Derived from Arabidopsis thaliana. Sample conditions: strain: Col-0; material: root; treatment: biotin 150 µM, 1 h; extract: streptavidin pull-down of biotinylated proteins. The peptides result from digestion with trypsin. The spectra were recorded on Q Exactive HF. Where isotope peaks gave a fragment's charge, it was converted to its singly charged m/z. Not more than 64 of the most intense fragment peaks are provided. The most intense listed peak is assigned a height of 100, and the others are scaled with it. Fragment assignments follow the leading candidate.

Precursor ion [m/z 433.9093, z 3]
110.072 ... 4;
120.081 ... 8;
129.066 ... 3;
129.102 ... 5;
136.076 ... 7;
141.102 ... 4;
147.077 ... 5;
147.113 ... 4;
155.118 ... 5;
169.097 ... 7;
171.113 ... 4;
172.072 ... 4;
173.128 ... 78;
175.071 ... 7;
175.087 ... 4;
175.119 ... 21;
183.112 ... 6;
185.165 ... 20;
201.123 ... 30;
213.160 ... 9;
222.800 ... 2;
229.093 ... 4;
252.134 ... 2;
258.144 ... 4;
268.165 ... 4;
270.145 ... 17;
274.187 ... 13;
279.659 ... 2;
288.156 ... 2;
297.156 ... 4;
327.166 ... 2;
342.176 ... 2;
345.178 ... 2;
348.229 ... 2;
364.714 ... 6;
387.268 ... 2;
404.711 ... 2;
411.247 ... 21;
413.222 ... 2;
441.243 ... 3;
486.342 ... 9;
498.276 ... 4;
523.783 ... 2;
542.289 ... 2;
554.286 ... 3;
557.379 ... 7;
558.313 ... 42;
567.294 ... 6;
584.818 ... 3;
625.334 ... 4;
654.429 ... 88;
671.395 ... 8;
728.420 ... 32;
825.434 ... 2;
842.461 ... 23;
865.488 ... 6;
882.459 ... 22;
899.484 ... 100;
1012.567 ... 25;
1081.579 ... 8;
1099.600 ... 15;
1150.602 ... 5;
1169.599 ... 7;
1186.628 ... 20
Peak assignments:
y1 +R: 175.119
y2 +V: 274.187
y3 +H: 411.247
y4 +F: 558.313
y4 2+: 279.659
y5 +L: 671.395
y6 +G: 728.420
y6 2+: 364.714
y7 +N: 842.461
y8 +G: 899.484
y9 +L: 1012.567
y10 +S: 1099.600
y11 +S: 1186.628
b2 +IS: 201.123
b3 +S: 288.156
y7-NH3: 825.434
y7-NH3 2+: 413.222
y8-NH3: 882.459
y9-NH3 2+: 498.276
y10-H2O: 1081.579
y11-NH3: 1169.599
y11-H2O 2+: 584.818
b2-H2O: 183.112
b3-H2O: 270.145
a2: 173.128
internal SS-CO: 147.077
internal LG: 171.113
internal GN: 172.072
internal SS: 175.071
internal GNG: 229.093
internal SLG: 258.144
internal LGNG: 342.176
internal SSLG: 345.178
imm(H): 110.072
imm(F): 120.081
Candidates:
1. ISSLGNGLFHVR (high)
Mods: none
Theoretical neutral mass: 1298.7095 Da
Precursor mass error: -2.6 ppm
Cleavages seen: 11 of 11
Residues whose order the peaks leave open: none